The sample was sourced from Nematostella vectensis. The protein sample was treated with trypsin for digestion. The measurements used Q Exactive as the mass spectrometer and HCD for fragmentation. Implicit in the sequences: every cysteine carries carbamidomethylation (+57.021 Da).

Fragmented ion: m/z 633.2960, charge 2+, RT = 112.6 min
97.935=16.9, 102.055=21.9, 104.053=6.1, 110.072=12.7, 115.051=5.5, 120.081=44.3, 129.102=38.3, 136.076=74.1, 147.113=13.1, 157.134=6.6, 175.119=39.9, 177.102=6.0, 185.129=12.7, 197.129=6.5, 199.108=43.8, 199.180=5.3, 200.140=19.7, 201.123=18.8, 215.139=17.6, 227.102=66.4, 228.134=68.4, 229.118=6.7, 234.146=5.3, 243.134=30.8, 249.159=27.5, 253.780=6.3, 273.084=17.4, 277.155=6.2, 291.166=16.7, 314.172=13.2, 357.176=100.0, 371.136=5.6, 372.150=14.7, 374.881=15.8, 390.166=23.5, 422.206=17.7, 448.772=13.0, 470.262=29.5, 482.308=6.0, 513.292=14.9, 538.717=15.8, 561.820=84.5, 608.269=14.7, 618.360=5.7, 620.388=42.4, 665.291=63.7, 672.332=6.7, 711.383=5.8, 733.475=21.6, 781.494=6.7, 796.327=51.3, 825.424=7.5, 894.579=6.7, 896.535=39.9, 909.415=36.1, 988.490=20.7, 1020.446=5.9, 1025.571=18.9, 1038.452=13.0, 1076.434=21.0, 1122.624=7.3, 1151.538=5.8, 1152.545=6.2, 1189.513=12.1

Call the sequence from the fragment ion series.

The neutral mass is 1264.577 Da for the 2+ precursor at m/z 633.2960.

y series, reading in from the C-terminus, initial value water plus a proton (19.018):
y1 147.113: +128.095 = K
y2 234.146: +87.033 = S
y3 291.166: +57.020 = G
y4 422.206: +131.040 = M
y 608.269: +186.063 = possibly W, or A + D, or E + G
y 665.291: +57.022 = G
y 796.327: +131.036 = M
y 909.415: +113.088 = L/I
y 1038.452: +129.037 = E
y 1151.538: +113.086 = L/I
Gap from the last y ion to MH+: 114.05 = possibly N, or G + G

Reading the b ions from the N-terminus, with a proton (1.007) as the start:
b 115.051: +114.044 = possibly N, or G + G
b 228.134: +113.083 = L/I
b 357.176: +129.042 = E
b 470.262: +113.086 = L/I

That gives (114.044 Da)LELMG(186.063 Da)MGSK; these steps do not settle the rest. L stands for leucine or isoleucine, which have the same mass.

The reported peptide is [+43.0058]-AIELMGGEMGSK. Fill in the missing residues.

114.044 Da is [+43.0058]-A, whose residues add up to 114.043.
186.063 Da is GE, whose residues add up to 186.064.
Peptide mass: 1264.579 Da (calculated).

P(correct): 85%
Ions assigned: {"E immonium": 102.055, "M immonium": 104.053, "b1": 115.051, "y1-H2O": 129.102, "y1": 147.113, "a2": 200.140, "b2": 228.134, "y2": 234.146, "y3": 291.166, "b3": 357.176, "y4": 422.206, "b4": 470.262, "y6": 608.269, "y7": 665.291, "y8": 796.327, "y9": 909.415, "y10-H2O": 1020.446, "y10": 1038.452, "y11": 1151.538, "y11 iso1": 1152.545}